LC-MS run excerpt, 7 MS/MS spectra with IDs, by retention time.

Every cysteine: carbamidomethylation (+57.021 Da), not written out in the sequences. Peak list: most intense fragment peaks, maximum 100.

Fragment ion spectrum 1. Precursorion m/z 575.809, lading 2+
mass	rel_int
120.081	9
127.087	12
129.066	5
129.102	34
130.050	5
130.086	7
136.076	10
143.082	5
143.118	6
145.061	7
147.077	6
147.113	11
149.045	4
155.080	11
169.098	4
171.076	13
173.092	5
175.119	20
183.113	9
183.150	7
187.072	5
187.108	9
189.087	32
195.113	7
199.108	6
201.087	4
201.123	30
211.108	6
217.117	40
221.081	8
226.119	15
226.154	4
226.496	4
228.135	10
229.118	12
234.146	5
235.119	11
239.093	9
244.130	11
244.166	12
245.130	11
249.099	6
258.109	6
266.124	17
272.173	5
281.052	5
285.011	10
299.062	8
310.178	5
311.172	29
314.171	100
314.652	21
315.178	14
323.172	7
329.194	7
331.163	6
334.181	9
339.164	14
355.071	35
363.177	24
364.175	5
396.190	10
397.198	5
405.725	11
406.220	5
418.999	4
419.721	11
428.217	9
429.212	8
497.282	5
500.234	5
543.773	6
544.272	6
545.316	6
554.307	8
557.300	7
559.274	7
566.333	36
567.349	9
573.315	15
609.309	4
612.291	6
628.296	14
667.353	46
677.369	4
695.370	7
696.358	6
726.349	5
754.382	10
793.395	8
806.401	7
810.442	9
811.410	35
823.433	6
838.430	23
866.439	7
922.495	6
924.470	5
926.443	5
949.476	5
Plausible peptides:
1. EVVQEPPQPK (confidence 90%)
Matched intensity: 16%
Neutral mass: 1149.603 Da
What each peak is: 566.33 [y5], 129.10 [y1-H2O], 201.12 [a2], 244.17 [y2], 229.12 [b2], 147.11 [y1], 695.37 [y6], 130.09 [y1-NH3], 806.40 [y7-NH3], 922.50 [y8], 211.11 [b2-H2O], 823.43 [y7], 310.18 [b3-H2O], 677.37 [y6-H2O], 226.15 [y2-H2O]

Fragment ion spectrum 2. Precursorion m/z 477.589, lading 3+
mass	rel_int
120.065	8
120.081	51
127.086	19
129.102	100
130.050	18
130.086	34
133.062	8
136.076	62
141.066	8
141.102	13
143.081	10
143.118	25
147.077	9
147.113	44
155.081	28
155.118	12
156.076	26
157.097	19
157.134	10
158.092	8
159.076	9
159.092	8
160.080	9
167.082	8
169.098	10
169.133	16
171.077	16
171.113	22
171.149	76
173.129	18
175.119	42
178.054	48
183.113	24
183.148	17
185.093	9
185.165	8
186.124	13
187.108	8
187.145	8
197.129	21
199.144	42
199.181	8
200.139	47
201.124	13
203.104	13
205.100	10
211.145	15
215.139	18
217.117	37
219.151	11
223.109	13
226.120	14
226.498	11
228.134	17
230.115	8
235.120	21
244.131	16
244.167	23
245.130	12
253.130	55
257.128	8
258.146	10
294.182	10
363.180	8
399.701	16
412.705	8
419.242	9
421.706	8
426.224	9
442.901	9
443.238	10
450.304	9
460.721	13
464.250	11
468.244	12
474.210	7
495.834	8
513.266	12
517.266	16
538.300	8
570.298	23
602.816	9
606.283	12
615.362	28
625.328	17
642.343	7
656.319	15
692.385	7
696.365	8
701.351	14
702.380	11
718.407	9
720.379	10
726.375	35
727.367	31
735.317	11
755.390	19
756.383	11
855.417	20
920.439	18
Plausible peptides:
1. NLGLLGKDEDTQK (confidence 90%)
Matched intensity: 17%
Neutral mass: 1429.745 Da
What each peak is: 129.10 [y1-H2O], 200.14 [a2], 147.11 [y1], 130.09 [y1-NH3], 920.44 [y8], 228.13 [b2], 517.27 [y9 2+], 460.72 [y8 2+], 735.32 [y6], 258.15 [y2-NH3]

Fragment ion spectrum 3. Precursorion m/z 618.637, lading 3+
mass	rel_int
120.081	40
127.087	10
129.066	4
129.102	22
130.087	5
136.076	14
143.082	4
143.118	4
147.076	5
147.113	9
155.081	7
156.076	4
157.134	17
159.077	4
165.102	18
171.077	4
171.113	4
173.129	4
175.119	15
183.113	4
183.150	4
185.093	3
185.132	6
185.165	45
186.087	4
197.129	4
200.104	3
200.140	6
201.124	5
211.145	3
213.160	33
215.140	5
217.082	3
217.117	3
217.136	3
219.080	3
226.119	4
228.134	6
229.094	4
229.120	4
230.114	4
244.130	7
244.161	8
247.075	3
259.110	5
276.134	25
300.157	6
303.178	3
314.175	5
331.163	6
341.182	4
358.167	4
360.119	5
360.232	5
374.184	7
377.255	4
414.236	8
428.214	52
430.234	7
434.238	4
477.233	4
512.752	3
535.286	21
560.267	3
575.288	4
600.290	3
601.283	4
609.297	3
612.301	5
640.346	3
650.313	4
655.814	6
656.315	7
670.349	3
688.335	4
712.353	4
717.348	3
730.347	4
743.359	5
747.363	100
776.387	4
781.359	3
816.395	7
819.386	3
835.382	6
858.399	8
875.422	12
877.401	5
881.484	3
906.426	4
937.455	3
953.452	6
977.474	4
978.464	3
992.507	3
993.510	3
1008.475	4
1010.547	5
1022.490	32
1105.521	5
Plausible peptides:
1. ALDMLSAQAHQQQEQR (confidence 90%)
Matched intensity: 12%
Neutral mass: 1852.889 Da
What each peak is: 157.13 [a2], 175.12 [y1], 816.40 [y6], 656.32 [y11 2+ iso1], 300.16 [b3], 185.13 [b2], 953.45 [y7], 655.81 [y11 2+], 835.38 [y14 2+], 612.30 [y10 2+], 688.34 [y5], 477.23 [y7 2+], 712.35 [y12 2+], 303.18 [y2], 512.75 [y8 2+]

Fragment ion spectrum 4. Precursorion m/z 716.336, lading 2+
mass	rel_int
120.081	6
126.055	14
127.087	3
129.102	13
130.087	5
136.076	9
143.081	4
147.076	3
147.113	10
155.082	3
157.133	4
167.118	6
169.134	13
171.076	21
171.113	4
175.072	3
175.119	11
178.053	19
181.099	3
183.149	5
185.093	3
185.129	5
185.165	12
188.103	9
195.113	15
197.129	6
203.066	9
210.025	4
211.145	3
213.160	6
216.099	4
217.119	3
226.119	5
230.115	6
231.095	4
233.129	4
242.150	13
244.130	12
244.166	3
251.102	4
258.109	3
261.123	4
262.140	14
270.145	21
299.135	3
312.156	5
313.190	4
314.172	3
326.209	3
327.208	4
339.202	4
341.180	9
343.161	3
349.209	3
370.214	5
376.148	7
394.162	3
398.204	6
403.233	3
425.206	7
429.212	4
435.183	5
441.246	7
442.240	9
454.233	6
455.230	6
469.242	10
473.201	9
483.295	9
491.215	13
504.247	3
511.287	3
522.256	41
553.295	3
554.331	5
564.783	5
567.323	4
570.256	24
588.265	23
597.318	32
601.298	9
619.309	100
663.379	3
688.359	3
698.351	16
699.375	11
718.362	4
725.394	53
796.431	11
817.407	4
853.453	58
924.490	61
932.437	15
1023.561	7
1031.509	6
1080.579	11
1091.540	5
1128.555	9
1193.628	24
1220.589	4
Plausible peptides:
1. SDTPVDSYAFTTK (confidence 90%)
Matched intensity: 9%
Neutral mass: 1430.657 Da
What each peak is: 932.44 [y8], 129.10 [y1-H2O], 147.11 [y1], 1128.56 [y10], 136.08 [Y immonium], 203.07 [b2], 1031.51 [y9], 120.08 [F immonium], 564.78 [y10 2+], 130.09 [y1-NH3], 817.41 [y7], 349.21 [y3], 175.07 [a2]

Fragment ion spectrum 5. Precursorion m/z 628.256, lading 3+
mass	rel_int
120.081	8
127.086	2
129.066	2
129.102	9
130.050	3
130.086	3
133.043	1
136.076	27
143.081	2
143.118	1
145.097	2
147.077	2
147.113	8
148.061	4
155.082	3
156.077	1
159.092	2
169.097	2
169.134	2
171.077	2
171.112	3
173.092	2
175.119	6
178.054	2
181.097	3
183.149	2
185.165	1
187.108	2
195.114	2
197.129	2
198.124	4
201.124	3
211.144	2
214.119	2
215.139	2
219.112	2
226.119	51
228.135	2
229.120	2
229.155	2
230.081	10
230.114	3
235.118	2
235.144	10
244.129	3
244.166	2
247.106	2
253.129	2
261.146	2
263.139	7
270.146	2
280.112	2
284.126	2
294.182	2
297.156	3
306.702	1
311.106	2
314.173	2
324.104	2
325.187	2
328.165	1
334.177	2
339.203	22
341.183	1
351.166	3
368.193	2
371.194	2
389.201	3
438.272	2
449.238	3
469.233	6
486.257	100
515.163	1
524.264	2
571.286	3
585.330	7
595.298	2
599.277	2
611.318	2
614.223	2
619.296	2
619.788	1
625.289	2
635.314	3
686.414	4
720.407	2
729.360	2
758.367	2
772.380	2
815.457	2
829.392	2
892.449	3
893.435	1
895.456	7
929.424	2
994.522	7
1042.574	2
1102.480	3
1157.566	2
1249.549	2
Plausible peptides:
1. YM[+15.9949]YCFSNEHWGASSK (confidence 90%)
Matched intensity: 16%
Neutral mass: 1881.746 Da
What each peak is: 136.08 [Y immonium], 129.10 [y1-H2O], 147.11 [y1], 120.08 [F immonium], 130.09 [y1-NH3], 449.24 [y5], 1102.48 [y10], 635.31 [y6], 247.11 [b2-CH4SO], 625.29 [y11 2+], 159.09 [W immonium], 311.11 [b2], 772.38 [y7], 1249.55 [y11], 133.04 [C(cam) immonium]

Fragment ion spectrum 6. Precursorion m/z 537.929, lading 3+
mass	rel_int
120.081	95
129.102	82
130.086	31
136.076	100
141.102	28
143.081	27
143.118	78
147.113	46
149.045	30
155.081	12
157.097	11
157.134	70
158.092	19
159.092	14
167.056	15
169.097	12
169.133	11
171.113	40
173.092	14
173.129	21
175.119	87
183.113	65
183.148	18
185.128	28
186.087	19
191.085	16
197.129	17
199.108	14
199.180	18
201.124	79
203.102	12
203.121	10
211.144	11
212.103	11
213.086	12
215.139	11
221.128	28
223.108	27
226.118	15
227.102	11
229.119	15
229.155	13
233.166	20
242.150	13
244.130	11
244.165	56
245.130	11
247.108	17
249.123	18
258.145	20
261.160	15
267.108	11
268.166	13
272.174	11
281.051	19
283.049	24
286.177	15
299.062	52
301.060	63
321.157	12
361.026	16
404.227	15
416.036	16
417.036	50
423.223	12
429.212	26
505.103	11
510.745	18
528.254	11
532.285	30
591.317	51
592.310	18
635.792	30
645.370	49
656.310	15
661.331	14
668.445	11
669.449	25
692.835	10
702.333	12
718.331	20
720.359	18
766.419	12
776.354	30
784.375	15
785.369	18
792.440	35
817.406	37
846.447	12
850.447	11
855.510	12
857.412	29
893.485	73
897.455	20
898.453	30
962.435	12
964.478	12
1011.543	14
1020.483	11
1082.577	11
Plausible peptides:
1. EVLSYYHEPAFEK (confidence 99%)
Matched intensity: 26%
Neutral mass: 1610.765 Da
What each peak is: 136.08 [Y immonium], 120.08 [F immonium], 129.10 [y1-H2O], 201.12 [a2], 591.32 [y5], 147.11 [y1], 130.09 [y1-NH3], 635.79 [y10 2+], 857.41 [y7], 429.21 [y7 2+], 258.15 [y2-H2O], 720.36 [y6], 510.75 [y8 2+], 229.12 [b2], 423.22 [y3], 1020.48 [y8]

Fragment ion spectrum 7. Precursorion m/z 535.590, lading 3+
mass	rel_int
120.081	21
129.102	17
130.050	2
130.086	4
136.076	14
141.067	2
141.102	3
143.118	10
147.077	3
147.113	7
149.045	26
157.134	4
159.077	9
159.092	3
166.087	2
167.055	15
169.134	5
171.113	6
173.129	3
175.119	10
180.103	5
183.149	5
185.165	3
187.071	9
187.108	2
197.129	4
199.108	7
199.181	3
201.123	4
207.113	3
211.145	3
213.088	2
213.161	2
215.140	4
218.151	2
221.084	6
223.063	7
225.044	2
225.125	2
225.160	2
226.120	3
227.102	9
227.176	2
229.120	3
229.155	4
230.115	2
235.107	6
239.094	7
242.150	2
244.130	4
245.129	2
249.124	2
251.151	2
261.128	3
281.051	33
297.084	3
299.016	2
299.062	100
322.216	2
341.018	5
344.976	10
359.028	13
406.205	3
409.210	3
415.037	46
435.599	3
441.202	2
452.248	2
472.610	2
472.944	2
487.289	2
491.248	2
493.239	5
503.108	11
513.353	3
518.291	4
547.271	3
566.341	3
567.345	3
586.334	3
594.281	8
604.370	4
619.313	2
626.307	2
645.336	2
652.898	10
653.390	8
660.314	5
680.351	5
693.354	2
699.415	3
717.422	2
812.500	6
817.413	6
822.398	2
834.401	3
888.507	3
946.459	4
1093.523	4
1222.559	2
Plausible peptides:
1. DAVPEFEHCFVVR (confidence 90%)
Matched intensity: 12%
Neutral mass: 1603.748 Da
What each peak is: 120.08 [F immonium], 175.12 [y1], 159.08 [a2], 187.07 [b2], 817.41 [y6], 680.35 [y5], 660.31 [y10 2+], 1093.52 [y8], 946.46 [y7], 409.21 [y6 2+], 547.27 [y8 2+], 1222.56 [y9]

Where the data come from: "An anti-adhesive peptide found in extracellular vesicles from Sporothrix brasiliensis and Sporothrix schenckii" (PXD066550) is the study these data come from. Sample: Sporothrix sp. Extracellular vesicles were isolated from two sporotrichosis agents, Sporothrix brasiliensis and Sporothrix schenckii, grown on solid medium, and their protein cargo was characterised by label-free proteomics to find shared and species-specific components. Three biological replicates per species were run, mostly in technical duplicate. Cleaved with trypsin. Spectra were acquired by HCD fragmentation; the instrument was Orbitrap Exploris 480.